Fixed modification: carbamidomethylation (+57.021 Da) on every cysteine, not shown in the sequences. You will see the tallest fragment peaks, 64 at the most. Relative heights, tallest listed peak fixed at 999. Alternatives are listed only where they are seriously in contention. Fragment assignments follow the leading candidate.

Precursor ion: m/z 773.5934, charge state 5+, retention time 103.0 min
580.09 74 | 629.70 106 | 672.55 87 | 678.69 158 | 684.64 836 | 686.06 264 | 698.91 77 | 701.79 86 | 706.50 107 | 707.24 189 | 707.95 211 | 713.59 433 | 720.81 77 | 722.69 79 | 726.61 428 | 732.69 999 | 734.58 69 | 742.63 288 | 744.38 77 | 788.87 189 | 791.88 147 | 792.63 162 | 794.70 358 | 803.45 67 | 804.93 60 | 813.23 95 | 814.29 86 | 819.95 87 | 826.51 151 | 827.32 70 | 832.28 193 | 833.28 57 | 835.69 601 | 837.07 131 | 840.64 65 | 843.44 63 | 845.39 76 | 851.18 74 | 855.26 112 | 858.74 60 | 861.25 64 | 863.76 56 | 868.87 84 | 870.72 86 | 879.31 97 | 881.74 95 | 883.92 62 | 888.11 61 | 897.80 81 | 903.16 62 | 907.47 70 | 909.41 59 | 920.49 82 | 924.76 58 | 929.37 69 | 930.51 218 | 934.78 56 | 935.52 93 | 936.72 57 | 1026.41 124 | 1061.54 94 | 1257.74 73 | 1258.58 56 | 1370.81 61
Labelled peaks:
684.64	y(19)³⁺
686.06	b(14)²⁺
698.91	y(13)²⁺
713.59	y(20)³⁺
732.69	y(21)³⁺
742.63	b(15)²⁺
794.70	y(23)³⁺
813.23	y(15)²⁺
832.28	y(24)³⁺
835.69	b(17)²⁺
907.47	b(19)²⁺
920.49	y(17)²⁺ or a(10)
930.51	b(10)-H2O
935.52	y(27)³⁺
1026.41	y(19)²⁺
1061.54	b(11)
1257.74	b(13)
1258.58	b(13) 13C
1370.81	b(14)
Best candidate: DGIGGAYAENLPVILVSGSPNTNDLSSGHLLHHTLGTH 0.90
Mods: none
Molecular formula: C168H263N49O56
Precursor error: +1.8 ppm
Matched intensity: 53%
Bonds covered: 9 of 37
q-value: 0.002
From protein: Probable pyruvate decarboxylase Pdc101 (pdc101, Q92345)
Residues the ladder does not order: D1-L11, P12-V13, V16-S17, P20-N23, D24-L25, S26-H38

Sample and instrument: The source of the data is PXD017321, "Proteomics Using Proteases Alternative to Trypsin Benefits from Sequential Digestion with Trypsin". Sample organism: Schizosaccharomyces pombe OY26. Cells lysed in RIPA with protease inhibitors, short in-gel run on 4-12% Bis-Tris gel, reduction/alkylation, in-gel digestion (AspN or GluC, 16 h), C18 StageTip desalting; nanoLC C18 110 min gradient, Orbitrap Elite, top-20 CID in ion trap. Recorded for this sample: strain: oy26; material: whole cell lysate; extract: in-gel digest with AspN. Enzymatic digestion was performed using Asp-N. The instrument was LTQ Orbitrap Elite, and the fragmentation method was CID. Expect fragment mass errors of up to 0.5 m/z.